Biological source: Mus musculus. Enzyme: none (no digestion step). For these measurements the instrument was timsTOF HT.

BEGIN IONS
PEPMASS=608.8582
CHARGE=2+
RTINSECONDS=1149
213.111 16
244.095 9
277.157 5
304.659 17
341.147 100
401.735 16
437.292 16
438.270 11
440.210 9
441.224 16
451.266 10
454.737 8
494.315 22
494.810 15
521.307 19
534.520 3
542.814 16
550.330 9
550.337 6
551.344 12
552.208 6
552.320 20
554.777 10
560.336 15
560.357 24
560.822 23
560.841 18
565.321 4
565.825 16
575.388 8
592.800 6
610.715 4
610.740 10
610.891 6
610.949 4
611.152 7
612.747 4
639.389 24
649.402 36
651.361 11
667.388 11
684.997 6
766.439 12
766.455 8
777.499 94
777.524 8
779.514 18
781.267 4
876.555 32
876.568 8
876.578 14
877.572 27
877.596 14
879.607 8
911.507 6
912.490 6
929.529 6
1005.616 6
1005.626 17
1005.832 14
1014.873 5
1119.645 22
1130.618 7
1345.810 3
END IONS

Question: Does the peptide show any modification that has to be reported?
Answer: No modification to report.

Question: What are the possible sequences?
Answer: {"PNEVKVVYLR": "99%"}

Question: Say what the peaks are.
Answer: 341.147 b3 | 440.210 b4 | 451.266 y3 | 550.337 y4 | 560.336 y9++ | 560.841 y9++ isotope | 649.402 y5 | 667.388 b6 | 766.439 b7 | 777.499 y6 | 876.568 y7 | 911.507 b8-H2O | 912.490 b8-NH3 | 1005.616 y8 | 1119.645 y9

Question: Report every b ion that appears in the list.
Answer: b3, b4, b6 and b7.

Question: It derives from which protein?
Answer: Large ribosomal subunit protein uL11 (Rpl12, P35979), residues 7 to 16.

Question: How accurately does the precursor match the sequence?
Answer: The calculated m/z comes out at 608.8561, for an error of +3.5 ppm.

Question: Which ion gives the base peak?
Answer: Identity of m/z 341.147: b3 - the first 3 residues (PNE), charge 1+.